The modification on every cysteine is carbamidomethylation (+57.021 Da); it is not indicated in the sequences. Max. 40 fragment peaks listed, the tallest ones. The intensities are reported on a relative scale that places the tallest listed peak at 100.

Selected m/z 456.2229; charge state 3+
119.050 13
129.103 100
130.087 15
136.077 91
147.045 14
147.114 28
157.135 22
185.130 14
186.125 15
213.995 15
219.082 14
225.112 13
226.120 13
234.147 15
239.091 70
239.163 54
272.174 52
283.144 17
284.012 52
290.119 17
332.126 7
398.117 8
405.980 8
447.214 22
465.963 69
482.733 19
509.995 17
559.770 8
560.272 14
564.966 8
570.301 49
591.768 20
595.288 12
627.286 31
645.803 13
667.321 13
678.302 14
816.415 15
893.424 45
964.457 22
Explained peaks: 272.174 is y2 +PR, 667.321 is y5 +HEE, 893.424 is y7 +PE, 447.214 is y7++, 964.457 is y8 +A, 482.733 is y8++, 591.768 is y10++ +AM(ox), 627.286 is y11++ +A, 185.130 is b2 +IA, 559.770 is y10-CH4SO++, 595.288 is y11-CH4SO++, 157.135 is a2, 290.119 is int(AAM(ox))
Candidate peptides:
  IAAM(ox)APEHEEPR - 99%
Modifications: oxidation on M4 | Matched intensity: 28% | Protein match: Glucoside xylosyltransferase 1 (GXYLT1, Q4G148) | Species: Homo sapiens | Residues the ladder does not order: A3-M4, P6-E7, H8-E10, P11-R12

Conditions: Species: Homo sapiens. Method used for fragmentation: HCD.